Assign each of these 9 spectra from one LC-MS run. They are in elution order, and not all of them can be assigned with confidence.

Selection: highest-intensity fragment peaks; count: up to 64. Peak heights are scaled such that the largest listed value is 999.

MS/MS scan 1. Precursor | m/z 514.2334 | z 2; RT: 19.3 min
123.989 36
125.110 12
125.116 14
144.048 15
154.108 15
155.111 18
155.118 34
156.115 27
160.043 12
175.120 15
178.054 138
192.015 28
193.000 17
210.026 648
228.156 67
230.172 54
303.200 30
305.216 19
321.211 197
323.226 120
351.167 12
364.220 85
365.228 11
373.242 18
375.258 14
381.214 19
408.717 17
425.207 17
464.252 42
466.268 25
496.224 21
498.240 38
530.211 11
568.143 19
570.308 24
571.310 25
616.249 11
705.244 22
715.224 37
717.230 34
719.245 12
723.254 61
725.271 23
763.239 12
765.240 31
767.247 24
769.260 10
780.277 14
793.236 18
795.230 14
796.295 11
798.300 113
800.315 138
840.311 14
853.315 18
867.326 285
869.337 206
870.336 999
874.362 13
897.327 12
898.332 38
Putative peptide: not identified
Precursor neutral mass: 1026.452 Da

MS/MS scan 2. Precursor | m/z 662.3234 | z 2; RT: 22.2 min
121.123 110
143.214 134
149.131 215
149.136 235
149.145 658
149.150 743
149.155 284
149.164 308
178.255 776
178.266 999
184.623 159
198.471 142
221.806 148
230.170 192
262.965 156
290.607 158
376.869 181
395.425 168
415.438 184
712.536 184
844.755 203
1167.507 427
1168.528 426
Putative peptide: unassigned
Precursor neutral mass: 1322.632 Da

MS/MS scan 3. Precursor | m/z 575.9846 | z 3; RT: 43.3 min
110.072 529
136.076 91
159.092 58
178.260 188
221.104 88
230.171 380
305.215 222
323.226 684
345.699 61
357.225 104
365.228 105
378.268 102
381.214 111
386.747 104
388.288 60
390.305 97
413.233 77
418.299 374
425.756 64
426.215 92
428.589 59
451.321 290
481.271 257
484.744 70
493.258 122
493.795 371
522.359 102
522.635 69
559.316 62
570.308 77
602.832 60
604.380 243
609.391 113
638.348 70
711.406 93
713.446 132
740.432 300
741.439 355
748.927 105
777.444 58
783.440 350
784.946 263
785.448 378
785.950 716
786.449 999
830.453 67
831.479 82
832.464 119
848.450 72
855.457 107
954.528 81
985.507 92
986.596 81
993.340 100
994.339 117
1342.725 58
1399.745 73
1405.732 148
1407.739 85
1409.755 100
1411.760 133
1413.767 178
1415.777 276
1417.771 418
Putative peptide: no reliable match
Precursor neutral mass: 1724.932 Da

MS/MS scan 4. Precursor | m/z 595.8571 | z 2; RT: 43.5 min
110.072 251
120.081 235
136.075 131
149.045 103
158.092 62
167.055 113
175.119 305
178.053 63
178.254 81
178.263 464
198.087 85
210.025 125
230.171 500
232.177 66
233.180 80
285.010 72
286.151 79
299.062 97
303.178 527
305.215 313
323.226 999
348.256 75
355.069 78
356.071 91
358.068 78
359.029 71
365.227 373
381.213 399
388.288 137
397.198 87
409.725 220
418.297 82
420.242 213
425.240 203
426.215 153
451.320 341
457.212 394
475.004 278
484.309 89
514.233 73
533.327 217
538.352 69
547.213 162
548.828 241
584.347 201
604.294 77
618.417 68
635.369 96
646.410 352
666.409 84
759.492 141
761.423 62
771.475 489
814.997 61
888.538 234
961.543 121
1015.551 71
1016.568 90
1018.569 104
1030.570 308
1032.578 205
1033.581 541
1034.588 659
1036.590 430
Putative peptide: (+304.21)-DLIIEQR 0.85
Elemental formula: C46[13C]7H92N12[15N]2O16 | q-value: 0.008 | Precursor neutral mass: 1189.700 Da
Annotation:
110.072 251 ?
120.081 235 ?
136.075 131 ?
149.045 103 ?
158.092 62 y1-NH3
167.055 113 ?
175.119 305 y1
178.053 63 ?
178.254 81 ?
178.263 464 ?
198.087 85 ?
210.025 125 ?
230.171 500 ?
232.177 66 ?
233.180 80 ?
285.010 72 ?
286.151 79 y2-NH3
299.062 97 ?
303.178 527 y2
305.215 313 tag ion
323.226 999 ?
348.256 75 ?
355.069 78 ?
356.071 91 ?
358.068 78 ?
359.029 71 ?
365.227 373 ?
381.213 399 ?
388.288 137 ?
397.198 87 ?
409.725 220 ?
418.297 82 ?
420.242 213 b1
425.240 203 ?
426.215 153 ?
451.320 341 ?
457.212 394 ?
475.004 278 ?
484.309 89 ?
514.233 73 ?
533.327 217 b2
538.352 69 ?
547.213 162 ?
548.828 241 ?
584.347 201 ?
604.294 77 ?
618.417 68 a3
635.369 96 ?
646.410 352 b3
666.409 84 ?
759.492 141 b4
761.423 62 ?
771.475 489 y6
814.997 61 ?
888.538 234 b5
961.543 121 ?
1015.551 71 ?
1016.568 90 ?
1018.569 104 ?
1030.570 308 ?
1032.578 205 ?
1033.581 541 ?
1034.588 659 ?
1036.590 430 ?

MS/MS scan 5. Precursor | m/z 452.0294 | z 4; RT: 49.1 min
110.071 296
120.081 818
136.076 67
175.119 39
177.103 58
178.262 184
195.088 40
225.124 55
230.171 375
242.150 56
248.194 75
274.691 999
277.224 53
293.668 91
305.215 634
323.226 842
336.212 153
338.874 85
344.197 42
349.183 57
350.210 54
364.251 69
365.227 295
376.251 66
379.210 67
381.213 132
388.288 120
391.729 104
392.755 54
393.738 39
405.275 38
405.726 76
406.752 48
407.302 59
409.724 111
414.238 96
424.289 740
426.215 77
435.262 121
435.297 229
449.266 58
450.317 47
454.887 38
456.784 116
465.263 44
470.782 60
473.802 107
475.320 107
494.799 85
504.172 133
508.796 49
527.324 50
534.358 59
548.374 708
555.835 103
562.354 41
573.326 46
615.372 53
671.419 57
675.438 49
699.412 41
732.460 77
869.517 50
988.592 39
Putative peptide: no peptide assigned
Precursor neutral mass: 1804.088 Da

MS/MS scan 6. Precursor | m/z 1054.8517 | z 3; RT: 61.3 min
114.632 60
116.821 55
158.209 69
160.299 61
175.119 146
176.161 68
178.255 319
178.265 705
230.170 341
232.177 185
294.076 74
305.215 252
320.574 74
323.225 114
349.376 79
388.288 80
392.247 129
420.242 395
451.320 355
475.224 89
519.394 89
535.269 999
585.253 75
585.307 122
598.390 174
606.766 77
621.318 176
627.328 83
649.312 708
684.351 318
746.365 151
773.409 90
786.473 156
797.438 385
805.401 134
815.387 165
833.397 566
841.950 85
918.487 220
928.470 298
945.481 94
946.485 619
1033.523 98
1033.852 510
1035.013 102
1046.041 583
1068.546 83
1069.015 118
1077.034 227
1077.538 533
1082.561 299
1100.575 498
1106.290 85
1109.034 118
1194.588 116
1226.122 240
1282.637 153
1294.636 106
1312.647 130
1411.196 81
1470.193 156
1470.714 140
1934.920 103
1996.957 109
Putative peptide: (+304.21)-DDNPSLPPFERPEAEAM(+15.99)C(+57.02)TSFK(+304.21) 0.85
Elemental formula: C125[13C]14H214N30[15N]4O45S2 | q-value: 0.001 | Precursor neutral mass: 3161.533 Da
Annotation:
114.632 60 ?
116.821 55 ?
158.209 69 ?
160.299 61 ?
175.119 146 ?
176.161 68 ?
178.255 319 ?
178.265 705 ?
230.170 341 ?
232.177 185 ?
294.076 74 ?
305.215 252 tag ion
320.574 74 ?
323.225 114 ?
349.376 79 ?
388.288 80 ?
392.247 129 a1
420.242 395 b1
451.320 355 y1
475.224 89 ?
519.394 89 ?
535.269 999 b2
585.253 75 ?
585.307 122 ?
598.390 174 y2
606.766 77 ?
621.318 176 a3
627.328 83 PPFER internal
649.312 708 b3
684.351 318 ?
746.365 151 b4
773.409 90 ?
786.473 156 y4
797.438 385 ?
805.401 134 a5
815.387 165 b5-H2O
833.397 566 b5
841.950 85 ?
918.487 220 a6
928.470 298 b6-H2O
945.481 94 ?
946.485 619 b6
1033.523 98 precursor-CH4SO+++
1033.852 510 ?
1035.013 102 ?
1046.041 583 ?
1068.546 83 ?
1069.015 118 ?
1077.034 227 ?
1077.538 533 ?
1082.561 299 ?
1100.575 498 y7-CH4SO
1106.290 85 ?
1109.034 118 b17++
1194.588 116 ?
1226.122 240 ?
1282.637 153 ?
1294.636 106 ?
1312.647 130 ?
1411.196 81 ?
1470.193 156 ?
1470.714 140 ?
1934.920 103 ?
1996.957 109 ?

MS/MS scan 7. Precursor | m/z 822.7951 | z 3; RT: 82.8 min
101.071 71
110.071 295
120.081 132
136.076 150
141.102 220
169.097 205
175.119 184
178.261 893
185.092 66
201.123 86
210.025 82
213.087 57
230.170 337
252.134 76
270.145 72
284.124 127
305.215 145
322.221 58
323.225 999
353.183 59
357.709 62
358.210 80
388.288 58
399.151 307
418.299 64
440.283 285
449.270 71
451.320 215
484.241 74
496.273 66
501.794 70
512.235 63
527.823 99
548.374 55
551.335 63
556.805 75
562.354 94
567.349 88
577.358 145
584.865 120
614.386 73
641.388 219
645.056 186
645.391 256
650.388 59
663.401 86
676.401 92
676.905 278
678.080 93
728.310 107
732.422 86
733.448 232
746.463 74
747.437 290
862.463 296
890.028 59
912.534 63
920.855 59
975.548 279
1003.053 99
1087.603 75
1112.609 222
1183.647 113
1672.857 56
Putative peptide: unknown
Precursor neutral mass: 2465.363 Da

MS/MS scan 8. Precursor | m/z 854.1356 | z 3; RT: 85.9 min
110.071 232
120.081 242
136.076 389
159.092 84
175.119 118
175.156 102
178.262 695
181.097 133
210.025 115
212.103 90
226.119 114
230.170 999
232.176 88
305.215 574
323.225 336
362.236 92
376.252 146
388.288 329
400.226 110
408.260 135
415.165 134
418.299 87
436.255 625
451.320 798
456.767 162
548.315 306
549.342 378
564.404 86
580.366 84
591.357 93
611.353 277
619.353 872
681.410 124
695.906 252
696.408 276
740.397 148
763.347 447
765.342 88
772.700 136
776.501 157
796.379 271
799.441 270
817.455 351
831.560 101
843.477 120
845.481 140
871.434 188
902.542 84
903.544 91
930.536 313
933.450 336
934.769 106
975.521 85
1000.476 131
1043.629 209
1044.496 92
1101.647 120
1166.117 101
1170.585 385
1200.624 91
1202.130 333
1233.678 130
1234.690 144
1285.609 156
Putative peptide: not identified
Precursor neutral mass: 2559.385 Da

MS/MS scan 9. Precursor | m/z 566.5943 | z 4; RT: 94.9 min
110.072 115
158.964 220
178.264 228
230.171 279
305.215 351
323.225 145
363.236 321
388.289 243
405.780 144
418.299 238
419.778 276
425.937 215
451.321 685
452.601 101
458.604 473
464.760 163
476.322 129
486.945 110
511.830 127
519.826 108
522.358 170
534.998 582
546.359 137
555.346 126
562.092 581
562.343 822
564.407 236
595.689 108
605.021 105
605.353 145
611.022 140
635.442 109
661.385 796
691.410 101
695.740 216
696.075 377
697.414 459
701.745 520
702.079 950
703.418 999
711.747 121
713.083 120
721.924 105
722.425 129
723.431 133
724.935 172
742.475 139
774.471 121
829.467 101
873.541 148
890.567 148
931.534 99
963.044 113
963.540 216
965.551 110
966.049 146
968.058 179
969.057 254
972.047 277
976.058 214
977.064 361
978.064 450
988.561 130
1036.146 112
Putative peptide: no peptide assigned
Precursor neutral mass: 2262.348 Da

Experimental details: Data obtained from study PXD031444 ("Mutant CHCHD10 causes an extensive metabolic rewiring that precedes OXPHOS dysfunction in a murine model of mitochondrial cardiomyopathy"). Sample origin: Mus musculus. Experimental condition: material: heart. Digestion: trypsin. The mass spectrometer used was Orbitrap Fusion Lumos, with HCD as the fragmentation method.